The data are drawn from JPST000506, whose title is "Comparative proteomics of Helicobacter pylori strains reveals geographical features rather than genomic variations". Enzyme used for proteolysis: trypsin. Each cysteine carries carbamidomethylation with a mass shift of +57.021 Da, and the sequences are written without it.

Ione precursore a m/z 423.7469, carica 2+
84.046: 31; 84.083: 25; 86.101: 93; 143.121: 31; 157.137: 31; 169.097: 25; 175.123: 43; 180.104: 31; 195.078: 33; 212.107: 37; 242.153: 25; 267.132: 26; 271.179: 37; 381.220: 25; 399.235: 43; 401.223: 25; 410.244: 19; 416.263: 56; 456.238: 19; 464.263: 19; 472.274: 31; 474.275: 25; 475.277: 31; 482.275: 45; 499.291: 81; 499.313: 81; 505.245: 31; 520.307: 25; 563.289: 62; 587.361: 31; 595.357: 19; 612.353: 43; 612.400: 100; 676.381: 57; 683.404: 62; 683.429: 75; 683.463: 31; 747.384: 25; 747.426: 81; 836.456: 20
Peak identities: y3 +QLR at 416.263, y4 +M[+15.9949] at 563.289, y5 +I at 676.381, y6 +A at 747.426, y2-NH3 at 271.179, y3-NH3 at 399.235
Plausible peptides:
1) VAIM[+15.9949]QLR	99%
Mods: oxidation on M4
Calculated mass: 845.4793 Da
Explained intensity: 21%
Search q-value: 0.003
Neutral mass: 845.479 Da
Order not fixed by the main ion series: Q5-R7